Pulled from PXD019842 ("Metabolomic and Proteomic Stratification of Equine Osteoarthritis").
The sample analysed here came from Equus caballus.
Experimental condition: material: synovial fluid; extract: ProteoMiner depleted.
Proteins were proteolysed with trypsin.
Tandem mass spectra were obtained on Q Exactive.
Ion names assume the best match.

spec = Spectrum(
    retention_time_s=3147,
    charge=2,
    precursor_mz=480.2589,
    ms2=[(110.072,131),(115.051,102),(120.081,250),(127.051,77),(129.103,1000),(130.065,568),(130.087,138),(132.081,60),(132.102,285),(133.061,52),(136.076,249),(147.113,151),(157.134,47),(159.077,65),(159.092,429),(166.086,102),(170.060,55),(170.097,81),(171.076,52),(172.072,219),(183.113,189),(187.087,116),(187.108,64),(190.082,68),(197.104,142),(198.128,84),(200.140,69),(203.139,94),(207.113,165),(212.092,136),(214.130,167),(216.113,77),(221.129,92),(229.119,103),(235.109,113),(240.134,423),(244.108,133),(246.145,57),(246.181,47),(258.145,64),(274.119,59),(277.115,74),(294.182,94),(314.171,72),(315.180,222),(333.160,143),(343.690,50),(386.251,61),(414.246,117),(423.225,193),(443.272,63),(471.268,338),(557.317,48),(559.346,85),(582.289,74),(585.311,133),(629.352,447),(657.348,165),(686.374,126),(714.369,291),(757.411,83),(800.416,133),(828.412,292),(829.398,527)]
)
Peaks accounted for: y1 +L = 132.10; y2 +N = 246.15; b2 +GR = 214.13; b4 +VT = 414.25; b5 +G = 471.27; b6 +W = 657.35; b7 +G = 714.37; b8 +N = 828.41; y2-NH3 = 229.12; b2-NH3 = 197.10; a4 = 386.25; a5 = 443.27; a6 = 629.35; a7 = 686.37; a8 = 800.42; internal-VTG-H2O = 240.13; internal-VTG = 258.15; immonium W = 159.09
What it could be:
1) GRVTGWGNL (99%)
Formula: C42H66N14O12; Theoretical neutral mass: 958.4985 Da; Precursor error: +5.0 ppm; Matched intensity: 36%; Backbone bonds with an ion: 6 of 8; Protein match: Prothrombin (F2, F7BFJ1); Termini: one end was not made by the enzyme; Order not fixed by the main ion series: G1-R2, V3-T4